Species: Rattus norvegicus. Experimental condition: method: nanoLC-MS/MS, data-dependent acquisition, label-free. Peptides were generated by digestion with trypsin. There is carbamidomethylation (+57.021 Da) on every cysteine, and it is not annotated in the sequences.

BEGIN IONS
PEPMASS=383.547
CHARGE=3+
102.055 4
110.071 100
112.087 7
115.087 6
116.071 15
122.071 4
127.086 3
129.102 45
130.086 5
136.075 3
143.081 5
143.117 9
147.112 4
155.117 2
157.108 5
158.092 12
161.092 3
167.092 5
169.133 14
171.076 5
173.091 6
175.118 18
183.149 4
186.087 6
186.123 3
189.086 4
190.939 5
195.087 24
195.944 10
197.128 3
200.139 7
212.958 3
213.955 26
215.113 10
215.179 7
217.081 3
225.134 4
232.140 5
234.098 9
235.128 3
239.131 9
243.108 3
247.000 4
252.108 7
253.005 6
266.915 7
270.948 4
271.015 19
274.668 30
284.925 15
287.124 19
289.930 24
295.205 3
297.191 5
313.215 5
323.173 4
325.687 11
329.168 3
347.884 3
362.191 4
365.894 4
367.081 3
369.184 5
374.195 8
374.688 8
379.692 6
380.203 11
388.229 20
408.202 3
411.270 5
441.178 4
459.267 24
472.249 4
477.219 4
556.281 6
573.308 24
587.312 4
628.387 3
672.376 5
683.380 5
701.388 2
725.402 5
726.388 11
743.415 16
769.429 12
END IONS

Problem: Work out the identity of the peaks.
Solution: imm. H (110.071) | imm. R-NH3 (112.087) | y1-H2O (157.108) | y1-NH3 (158.092) | a2 (167.092) | y1 (175.118) | b2 (195.087) | y2-NH3 (215.113) | y2 (232.140) | b3-H2O (234.098) | b5++ (239.131) | internal NAG (243.108) | b3 (252.108) | b4-H2O (362.191) | b4 (380.203) | y4 (388.229) | y5 (459.267) | y6-NH3 (556.281) | y6 (573.308) | y7 (672.376) | y8 (769.429)

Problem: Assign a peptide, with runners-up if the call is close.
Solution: HGGKPVNAGVGR, secure

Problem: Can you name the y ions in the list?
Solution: y1, y2, y4, y5, y6, y7 and y8.

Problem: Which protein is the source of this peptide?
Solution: Albumin superfamily member 1 (Albfm1, F7FAY5), residues 491 to 502; the same sequence is also encoded elsewhere (other genes: 1).